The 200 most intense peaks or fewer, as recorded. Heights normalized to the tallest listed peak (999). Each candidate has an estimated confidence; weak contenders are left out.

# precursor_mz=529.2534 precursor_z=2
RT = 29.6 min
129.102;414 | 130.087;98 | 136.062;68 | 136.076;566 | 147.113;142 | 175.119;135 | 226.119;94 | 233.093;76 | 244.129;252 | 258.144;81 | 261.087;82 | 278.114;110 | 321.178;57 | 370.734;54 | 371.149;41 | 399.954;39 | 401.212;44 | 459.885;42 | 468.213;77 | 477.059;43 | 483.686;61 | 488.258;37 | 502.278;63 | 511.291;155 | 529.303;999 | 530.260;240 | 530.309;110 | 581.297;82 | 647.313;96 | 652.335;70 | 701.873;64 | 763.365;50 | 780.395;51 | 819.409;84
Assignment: YNQAIM(ox)SSK [very high, 99%]
Chemical formula: C44H72N12O16S | Calculated monoisotopic mass: 1056.4910 Da | Cleavages seen: 6 of 8 | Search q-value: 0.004 | Protein match: Methylcrotonoyl-CoA carboxylase beta chain, mitochondrial (MCCC2, Q9HCC0) | Position in protein: 196-204 | Measured neutral mass: 1056.492 Da | Termini: one end was not made by the enzyme | Order not fixed by the main ion series: Y1-N2
Fragment matches:
129.102 y1-H2O
130.087 y1-NH3
136.076 immonium Y
147.113 y1
261.087 b2-NH3
278.114 b2
321.178 y3
468.213 y4
581.297 y5
652.335 y6
763.365 y7-NH3
780.395 y7

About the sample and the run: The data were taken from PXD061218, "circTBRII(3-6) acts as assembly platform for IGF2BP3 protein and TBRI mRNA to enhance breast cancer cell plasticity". Species sampled: Homo sapiens. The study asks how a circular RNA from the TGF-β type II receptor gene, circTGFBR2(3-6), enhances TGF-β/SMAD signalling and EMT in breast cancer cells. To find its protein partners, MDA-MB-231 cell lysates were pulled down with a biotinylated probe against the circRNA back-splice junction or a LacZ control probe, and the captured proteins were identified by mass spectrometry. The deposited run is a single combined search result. Recorded for this sample: strain: MDA-MB-231; material: cell lysate; extract: RNA pull-down with biotinylated antisense probe, on-bead tryptic digest. Proteolysis was carried out with trypsin. Precursors were fragmented using HCD; instrument: Orbitrap Exploris 480.